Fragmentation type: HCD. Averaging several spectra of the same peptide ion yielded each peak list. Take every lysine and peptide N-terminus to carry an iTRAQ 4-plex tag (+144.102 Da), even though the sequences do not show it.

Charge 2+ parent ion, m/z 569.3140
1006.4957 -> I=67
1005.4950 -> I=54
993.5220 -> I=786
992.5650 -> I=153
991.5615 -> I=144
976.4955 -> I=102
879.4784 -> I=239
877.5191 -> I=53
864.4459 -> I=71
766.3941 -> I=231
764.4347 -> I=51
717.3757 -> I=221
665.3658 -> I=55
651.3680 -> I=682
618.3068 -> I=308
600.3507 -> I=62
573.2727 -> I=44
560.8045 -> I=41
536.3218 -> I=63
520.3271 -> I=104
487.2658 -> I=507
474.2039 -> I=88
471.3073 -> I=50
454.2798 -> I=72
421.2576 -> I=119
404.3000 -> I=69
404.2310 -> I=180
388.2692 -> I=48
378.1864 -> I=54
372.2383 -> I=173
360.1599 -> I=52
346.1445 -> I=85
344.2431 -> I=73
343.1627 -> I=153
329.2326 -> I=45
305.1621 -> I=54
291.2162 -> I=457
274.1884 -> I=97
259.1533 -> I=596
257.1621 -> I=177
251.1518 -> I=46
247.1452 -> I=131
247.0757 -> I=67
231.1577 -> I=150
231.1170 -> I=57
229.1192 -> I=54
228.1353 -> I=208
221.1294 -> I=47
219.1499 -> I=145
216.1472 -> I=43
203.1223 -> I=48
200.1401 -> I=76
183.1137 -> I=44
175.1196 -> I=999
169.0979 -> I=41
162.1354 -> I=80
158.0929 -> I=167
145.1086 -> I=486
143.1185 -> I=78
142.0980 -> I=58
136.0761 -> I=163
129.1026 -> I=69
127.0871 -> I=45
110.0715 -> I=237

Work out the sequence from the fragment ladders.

Taking the precursor at m/z 569.3140 with its charge of 2+, we get a neutral mass of 1136.613 Da.

y ions, from the C-terminus, starting at water plus a proton (19.018):
y1 175.1196: +156.1018 = R
y2 274.1884: +99.0688 = V
y3 421.2576: +147.0692 = F
y4 520.3271: +99.0695 = V
y5 651.3680: +131.0409 = M
y6 766.3941: +115.0261 = D
y7 879.4784: +113.0843 = L/I
Last y -> MH+ (whole peptide): 258.14 = N with the terminal +144.10

b series, reading in from the N-terminus, initial value a proton (1.007):
b1 259.1533: +258.1460 = N with the terminal +144.10
b2 372.2383: +113.0850 = L/I
b3 487.2658: +115.0275 = D
b4 618.3068: +131.0410 = M
b5 717.3757: +99.0689 = V
b6 864.4459: +147.0702 = F
What is left from the last b ion to MH+ less water: 255.16 = a gap that fits R + V (order open)

The spectrum is assigned to NLDMVFVR, calculated mass 1136.613 Da. Telling L from I takes more than these masses.

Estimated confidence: 99%
Fragment annotation: 175.1196 = y1, 274.1884 = y2, 421.2576 = y3, 520.3271 = y4, 651.3680 = y5, 766.3941 = y6, 879.4784 = y7, 259.1533 = b1, 372.2383 = b2, 487.2658 = b3, 618.3068 = b4, 717.3757 = b5, 864.4459 = b6, 158.0929 = y1-NH3, 257.1621 = y2-NH3, 404.2310 = y3-NH3, 231.1577 = a1, 344.2431 = a2, 560.8045 = precursor-NH3++, 203.1223 = int(MV-CO), 219.1499 = int(VF-CO), 229.1192 = int(LD), 231.1170 = int(MV), 247.0757 = int(DM), 247.1452 = int(VF), 346.1445 = int(DMV), 360.1599 = int(LDM), 378.1864 = int(MVF), 145.1086 = intact tag